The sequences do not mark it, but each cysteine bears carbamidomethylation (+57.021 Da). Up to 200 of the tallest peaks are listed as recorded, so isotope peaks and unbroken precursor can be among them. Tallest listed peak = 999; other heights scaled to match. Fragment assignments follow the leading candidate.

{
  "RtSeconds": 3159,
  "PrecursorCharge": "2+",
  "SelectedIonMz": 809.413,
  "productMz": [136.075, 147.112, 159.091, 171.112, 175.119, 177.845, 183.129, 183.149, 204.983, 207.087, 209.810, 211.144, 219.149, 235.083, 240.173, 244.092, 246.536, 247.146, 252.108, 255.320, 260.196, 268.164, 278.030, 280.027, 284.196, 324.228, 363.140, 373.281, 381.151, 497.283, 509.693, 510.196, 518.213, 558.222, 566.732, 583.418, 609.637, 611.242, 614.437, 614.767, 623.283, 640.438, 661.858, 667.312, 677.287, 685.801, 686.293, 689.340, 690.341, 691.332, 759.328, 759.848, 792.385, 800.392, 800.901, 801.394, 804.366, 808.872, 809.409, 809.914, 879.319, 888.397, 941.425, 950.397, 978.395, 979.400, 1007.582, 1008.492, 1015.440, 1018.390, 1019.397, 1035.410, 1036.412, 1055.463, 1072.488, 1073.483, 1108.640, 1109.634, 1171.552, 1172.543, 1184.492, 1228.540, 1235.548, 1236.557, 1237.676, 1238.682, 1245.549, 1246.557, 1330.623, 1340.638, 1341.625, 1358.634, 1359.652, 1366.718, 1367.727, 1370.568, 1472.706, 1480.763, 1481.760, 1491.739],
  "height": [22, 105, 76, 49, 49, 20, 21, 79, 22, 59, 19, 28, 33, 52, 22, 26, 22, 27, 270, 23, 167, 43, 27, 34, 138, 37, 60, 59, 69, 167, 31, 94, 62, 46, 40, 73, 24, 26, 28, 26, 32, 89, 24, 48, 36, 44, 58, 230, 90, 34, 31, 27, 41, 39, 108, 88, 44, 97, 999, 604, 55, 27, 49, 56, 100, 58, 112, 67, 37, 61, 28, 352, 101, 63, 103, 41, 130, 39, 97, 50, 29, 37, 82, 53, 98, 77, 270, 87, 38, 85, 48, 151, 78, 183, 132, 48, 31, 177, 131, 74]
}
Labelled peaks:
809.409	precursor^2
809.914	precursor^2+i
1035.410	b(10)
252.108	b(2)
1245.549	b(12)
1366.718	y(13)
1480.763	y(14)
260.196	y(2)
1358.634	b(13)
1367.727	y(13)+i
1481.760	y(14)+i
1108.640	y(11)
1007.582	y(10)
800.901	precursor-NH3^2
147.112	y(1)
1036.412	b(10)+i
978.395	b(9)
1237.676	y(12)
510.196	b(4)
640.438	y(6)
1246.557	b(12)+i
183.149	int. PL-CO
1238.682	y(12)+i
583.418	y(5)
381.151	b(3)
518.213	b(10)^2
1018.390	b(10)-NH3
363.140	b(3)-H2O
373.281	y(3)
979.400	b(9)+i
950.397	a(9)
879.319	b(8)
235.083	b(2)-NH3
558.222	b(11)-NH3^2
268.164	int. GPL
566.732	b(11)^2
1109.634	y(11)+i
324.228	int. PLI
623.283	b(12)^2
509.693	b(10)-NH3^2
1019.397	b(10)-NH3+i
211.144	int. PL
244.092	int. NE
611.242	b(5)
614.767	b(12)-NH3^2
Candidates, best first:
1. HNEETGD(-18.01)NVGPLIIK (prob. 85%)
Modifications: dehydration on D7 | Molecular formula: C70H112N20O24 | Monoisotopic mass: 1616.8158 Da | Intensity explained: 66% | Backbone bonds with an ion: 12 of 14 | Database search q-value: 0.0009 | Species: Homo sapiens

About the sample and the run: The sample is from Homo sapiens. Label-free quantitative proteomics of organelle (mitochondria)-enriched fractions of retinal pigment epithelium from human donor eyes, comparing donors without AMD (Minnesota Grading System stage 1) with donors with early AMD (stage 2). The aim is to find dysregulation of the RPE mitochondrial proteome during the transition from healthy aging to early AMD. Conditions of this sample: material: retinal pigment epithelium, organelle-enriched fraction; clinical group: no AMD (Minnesota Grading System stage 1). For digestion, trypsin was used. The experiment used Orbitrap Fusion Lumos as its mass spectrometer.